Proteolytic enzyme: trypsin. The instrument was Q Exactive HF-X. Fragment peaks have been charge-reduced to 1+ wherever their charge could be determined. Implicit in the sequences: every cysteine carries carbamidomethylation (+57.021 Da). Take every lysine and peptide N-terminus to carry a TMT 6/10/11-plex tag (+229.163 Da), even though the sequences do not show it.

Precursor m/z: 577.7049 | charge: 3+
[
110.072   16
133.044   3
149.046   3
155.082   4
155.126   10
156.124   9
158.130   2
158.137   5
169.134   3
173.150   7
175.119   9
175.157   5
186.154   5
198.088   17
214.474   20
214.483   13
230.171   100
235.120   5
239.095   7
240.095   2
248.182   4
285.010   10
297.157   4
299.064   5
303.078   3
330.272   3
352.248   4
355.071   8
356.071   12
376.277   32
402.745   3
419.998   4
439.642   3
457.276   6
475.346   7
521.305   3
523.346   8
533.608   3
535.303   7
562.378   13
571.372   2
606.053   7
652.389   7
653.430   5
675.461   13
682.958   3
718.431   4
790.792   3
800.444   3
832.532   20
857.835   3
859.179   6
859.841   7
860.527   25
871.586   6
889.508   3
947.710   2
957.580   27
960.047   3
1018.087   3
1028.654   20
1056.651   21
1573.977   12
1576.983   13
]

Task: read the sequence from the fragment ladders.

The precursor has m/z 577.7049 and charge 3+, which gives a neutral mass of 1730.093 Da.

Start at 19.018 (water plus a proton) and follow the y series from the C-terminus:
y1 376.277: +357.259 = K(+229.16)
y2 475.346: +99.069 = V
y3 562.378: +87.032 = S
y4 675.461: +113.083 = L/I
y6 871.586: +196.125 = possibly P + V (order not shown)
Gap between the last y ion and the whole peptide (MH+): 859.51 = a gap, not read here

b series from the N-terminal end, starting value H+ (1.007):
b 860.527: +859.520 = a gap, not read here
b 957.580: +97.053 = P
b 1056.651: +99.071 = V

So far the sequence reads <859.520>PVLSVK, with masses in place of the unread parts. I and L are not distinguished.

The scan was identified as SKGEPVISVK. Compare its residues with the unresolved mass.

- [+229.1629]-SK[+229.1629]GE: calculated 859.517, observed 859.520
Its calculated mass is 1730.091 Da, and the precursor gives 1730.093.

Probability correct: 99%
Peak assignments: 230.171: whole tag, 376.277: y1, 475.346: y2, 562.378: y3, 675.461: y4, 832.532: a4, 860.527: b4, 871.586: y6, 957.580: b5, 1028.654: a6, 1056.651: b6